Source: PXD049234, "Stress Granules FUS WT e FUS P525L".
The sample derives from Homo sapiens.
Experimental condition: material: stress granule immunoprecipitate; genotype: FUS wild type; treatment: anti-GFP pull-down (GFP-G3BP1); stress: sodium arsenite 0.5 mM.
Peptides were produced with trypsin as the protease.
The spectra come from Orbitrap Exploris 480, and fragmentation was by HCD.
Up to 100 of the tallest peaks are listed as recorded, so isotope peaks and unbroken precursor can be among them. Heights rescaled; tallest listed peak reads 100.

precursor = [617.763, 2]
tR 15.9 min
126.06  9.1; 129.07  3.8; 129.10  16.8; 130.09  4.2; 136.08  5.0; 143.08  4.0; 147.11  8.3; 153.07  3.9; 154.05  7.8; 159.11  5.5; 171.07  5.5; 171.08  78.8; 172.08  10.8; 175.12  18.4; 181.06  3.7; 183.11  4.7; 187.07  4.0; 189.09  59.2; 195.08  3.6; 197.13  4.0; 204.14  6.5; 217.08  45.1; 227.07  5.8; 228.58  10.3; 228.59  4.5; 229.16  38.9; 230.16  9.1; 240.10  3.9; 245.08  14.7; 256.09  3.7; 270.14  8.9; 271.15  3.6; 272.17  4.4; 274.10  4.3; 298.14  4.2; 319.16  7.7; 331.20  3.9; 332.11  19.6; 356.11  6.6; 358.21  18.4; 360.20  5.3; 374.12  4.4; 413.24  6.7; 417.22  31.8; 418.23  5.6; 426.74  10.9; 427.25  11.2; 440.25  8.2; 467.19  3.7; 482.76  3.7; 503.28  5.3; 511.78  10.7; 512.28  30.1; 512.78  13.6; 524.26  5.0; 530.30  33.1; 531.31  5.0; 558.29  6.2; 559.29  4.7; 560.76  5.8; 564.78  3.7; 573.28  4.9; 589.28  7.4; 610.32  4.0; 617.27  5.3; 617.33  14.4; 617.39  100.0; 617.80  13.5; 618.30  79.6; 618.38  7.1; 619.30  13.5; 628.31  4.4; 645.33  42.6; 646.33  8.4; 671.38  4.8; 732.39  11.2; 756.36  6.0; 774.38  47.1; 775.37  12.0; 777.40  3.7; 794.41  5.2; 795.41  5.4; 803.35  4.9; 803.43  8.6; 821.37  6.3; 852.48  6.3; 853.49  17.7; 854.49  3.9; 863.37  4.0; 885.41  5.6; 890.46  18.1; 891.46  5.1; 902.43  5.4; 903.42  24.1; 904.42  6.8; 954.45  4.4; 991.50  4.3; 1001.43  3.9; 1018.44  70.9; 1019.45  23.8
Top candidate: SEDEEDLGNAR
Reliability: 0.99
Mods: none | Intensity explained: 38% | Backbone bonds with an ion: 8 of 10 | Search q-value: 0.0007 | Protein's organism: Homo sapiens | Observed mass: 1233.511 Da
Matched peaks: 1018.44 y_9+; 189.09 a_2+; 774.38 y_7+; 217.08 b_2+; 645.33 y_6+; 530.30 y_5+; 417.22 y_4+; 903.42 y_8+; 1019.45 y_9+ M+1; 332.11 b_3+; 175.12 y_1+; 245.08 ED internal; 775.37 y_7+ M+1; 646.33 y_6+ M+1; 904.42 y_8+ M+1; 356.11 EDE-H2O internal; 756.36 y_7-H2O+; 227.07 ED-H2O internal; 418.23 y_4+ M+1; 885.41 y_8-H2O+; 360.20 y_3+; 531.31 y_5+ M+1; 628.31 y_6-NH3+; 374.12 EDE internal